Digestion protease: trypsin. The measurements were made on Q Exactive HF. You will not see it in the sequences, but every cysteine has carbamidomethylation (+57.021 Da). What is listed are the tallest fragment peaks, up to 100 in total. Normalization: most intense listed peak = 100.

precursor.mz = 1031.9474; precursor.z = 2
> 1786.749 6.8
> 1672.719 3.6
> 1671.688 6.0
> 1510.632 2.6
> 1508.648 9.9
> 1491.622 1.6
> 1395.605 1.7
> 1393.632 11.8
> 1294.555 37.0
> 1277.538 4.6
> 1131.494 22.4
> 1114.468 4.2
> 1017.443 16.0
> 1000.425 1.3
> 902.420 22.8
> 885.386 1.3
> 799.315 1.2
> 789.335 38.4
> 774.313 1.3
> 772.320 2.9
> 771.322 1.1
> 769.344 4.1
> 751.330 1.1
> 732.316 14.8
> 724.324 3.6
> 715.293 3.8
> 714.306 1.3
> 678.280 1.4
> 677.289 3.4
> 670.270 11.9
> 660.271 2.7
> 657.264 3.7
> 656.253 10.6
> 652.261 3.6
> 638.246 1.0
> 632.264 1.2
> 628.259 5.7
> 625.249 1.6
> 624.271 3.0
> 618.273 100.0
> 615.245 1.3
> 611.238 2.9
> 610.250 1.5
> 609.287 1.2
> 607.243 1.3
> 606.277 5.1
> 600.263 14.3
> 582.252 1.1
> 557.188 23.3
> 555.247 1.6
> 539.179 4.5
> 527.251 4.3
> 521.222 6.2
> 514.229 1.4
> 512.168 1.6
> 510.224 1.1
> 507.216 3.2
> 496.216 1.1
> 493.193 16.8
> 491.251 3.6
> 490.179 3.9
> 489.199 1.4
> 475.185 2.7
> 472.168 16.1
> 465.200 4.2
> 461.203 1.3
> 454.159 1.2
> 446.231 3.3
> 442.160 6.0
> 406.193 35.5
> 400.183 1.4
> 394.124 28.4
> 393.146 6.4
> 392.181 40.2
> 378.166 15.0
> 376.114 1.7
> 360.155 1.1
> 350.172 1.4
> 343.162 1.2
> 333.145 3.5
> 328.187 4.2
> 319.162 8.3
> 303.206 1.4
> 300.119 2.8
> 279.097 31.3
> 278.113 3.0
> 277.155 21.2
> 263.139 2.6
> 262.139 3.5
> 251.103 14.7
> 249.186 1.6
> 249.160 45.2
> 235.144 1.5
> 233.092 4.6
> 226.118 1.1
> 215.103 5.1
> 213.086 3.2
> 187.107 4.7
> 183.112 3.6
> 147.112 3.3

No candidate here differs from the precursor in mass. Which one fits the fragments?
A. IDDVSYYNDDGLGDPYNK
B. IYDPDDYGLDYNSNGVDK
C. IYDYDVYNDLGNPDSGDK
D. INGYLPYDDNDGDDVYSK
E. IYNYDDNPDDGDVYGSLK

Answer: C (IYDYDVYNDLGNPDSGDK).

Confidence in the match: confident, 99%
Peak identities: y1 (147.112); internal DV-CO (187.107); internal PD (213.086); internal DV (215.103); internal VY-CO (235.144); a2 (249.160); internal YD-CO (251.103); y2 (262.139); internal VY (263.139); b2 (277.155); internal YN (278.113); internal YD (279.097); internal PDS (300.119); y3 (319.162); internal NDL (343.162); internal YDV (378.166); b3 (392.181); internal DYD (394.124); internal NDLG (400.183); y4 (406.193); internal YDY (442.160); internal PDSGD (472.168); internal DYDV (493.193); y5 (521.222); a4 (527.251); b4 (555.247); internal YDYD (557.188); y6-H2O (600.263); y6 (618.273); b5-H2O (652.261); b5 (670.270); y7-H2O (714.306); y7-NH3 (715.293); y7 (732.316); b6-H2O (751.330); b6 (769.344); y8-H2O (771.322); y8-NH3 (772.320); y8 (789.335); y9-NH3 (885.386); y9 (902.420); y10-NH3 (1000.425); y10 (1017.443); y11-NH3 (1114.468); y11 (1131.494); y12-NH3 (1277.538); y12 (1294.555); y13 (1393.632); y14-NH3 (1491.622); y14 (1508.648); y15 (1671.688); y16 (1786.749)